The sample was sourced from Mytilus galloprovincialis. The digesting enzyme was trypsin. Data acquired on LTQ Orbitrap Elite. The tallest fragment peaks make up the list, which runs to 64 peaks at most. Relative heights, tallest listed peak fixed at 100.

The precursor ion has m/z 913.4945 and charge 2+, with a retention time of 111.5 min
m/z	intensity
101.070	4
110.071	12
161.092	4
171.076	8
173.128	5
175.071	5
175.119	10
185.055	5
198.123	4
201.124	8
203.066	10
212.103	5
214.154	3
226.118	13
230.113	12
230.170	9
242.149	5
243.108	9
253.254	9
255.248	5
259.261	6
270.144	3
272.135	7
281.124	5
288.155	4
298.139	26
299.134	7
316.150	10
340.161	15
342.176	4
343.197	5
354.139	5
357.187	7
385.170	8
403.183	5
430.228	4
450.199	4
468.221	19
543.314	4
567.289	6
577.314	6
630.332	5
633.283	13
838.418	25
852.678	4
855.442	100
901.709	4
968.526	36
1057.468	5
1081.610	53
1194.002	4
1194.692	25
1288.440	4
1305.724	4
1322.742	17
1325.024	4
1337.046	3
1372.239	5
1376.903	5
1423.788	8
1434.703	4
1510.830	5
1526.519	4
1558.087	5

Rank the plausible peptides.
DSLSTQIIIPQNQVNR
Est. probability: 0.99

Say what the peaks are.
175.12  y1 +R
630.33  y5
855.44  y7 +PQ
968.53  y8 +I
1081.61  y9 +I
1194.69  y10 +I
1322.74  y11 +Q
1423.79  y12 +T
1510.83  y13 +S
203.07  b2 +DS
316.15  b3 +L
403.18  b4 +S
272.14  y2-NH3
838.42  y7-NH3
1305.72  y11-NH3
185.06  b2-H2O
298.14  b3-H2O
385.17  b4-H2O
175.07  a2
288.16  a3
173.13  int SL-CO
198.12  int PQ-CO
201.12  int SL
212.10  int TQ-H2O
214.15  int QI-CO
226.12  int PQ
230.11  int TQ
242.15  int QI
243.11  int QN
340.16  int PQN
342.18  int NQV
343.20  int TQI
430.23  int LSTQ
468.22  int PQNQ
567.29  int PQNQV
101.07  immonium Q

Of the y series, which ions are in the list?
y1, y5, y7, y8, y9, y10, y11, y12 and y13.

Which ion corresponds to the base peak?
Assignment for m/z 855.442: y7, i.e. the last 7 residues (PQNQVNR), charge 1+.